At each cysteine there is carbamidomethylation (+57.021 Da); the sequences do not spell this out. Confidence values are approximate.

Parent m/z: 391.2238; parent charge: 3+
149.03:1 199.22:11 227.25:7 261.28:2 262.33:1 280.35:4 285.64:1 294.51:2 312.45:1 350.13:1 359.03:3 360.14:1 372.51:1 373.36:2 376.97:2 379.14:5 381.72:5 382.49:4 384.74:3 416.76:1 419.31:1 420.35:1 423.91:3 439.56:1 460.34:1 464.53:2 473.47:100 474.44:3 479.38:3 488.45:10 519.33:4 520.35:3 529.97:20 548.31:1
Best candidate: ILLNDDDLLK [0.99]
Precursor mass error: -0.0 ppm
Matched intensity: 70%
Backbone bonds with an ion: 4 of 9
Precursor neutral mass: 1170.650 Da
Stretches of unproven order: L3-D6, L8-K10
Peak labels:
a2: 199.22
b2: 227.25
y3: 373.36
y8++: 473.47
y4: 488.45
y9++: 529.97

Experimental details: Species sampled: Magallana gigas. Sample details: material: gill mitochondria; extract: phosphoprotein-enriched mitochondrial proteins. Protein digestion was performed with trypsin. Fragment tolerance: 0.5 m/z.